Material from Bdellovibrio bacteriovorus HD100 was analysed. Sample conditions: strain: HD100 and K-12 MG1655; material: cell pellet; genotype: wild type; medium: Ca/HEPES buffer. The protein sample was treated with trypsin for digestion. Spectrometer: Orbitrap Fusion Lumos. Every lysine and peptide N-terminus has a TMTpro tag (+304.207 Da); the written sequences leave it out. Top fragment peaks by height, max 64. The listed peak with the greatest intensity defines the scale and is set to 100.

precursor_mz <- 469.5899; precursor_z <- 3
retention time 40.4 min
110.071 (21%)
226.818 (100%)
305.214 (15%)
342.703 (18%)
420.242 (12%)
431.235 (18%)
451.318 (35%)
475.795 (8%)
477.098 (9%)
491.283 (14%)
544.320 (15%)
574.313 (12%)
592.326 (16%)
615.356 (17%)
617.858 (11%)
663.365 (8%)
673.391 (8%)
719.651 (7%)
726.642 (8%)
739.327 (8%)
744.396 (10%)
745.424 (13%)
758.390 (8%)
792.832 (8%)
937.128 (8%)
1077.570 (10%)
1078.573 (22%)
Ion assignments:
* 431.235 = y3
* 544.320 = y4
* 615.356 = y5
* 744.396 = y6
* 420.242 = b1
* 491.283 = b2
* 592.326 = b3
* 663.365 = b4
* 574.313 = b3-H2O
* 305.214 = tag ion
Potential peptides:
  DATAEALQQR 0.99
Chemical formula: C52[13C]7H100N16[15N]2O21
Calculated mass: 1405.7486 Da
Explained intensity: 31%
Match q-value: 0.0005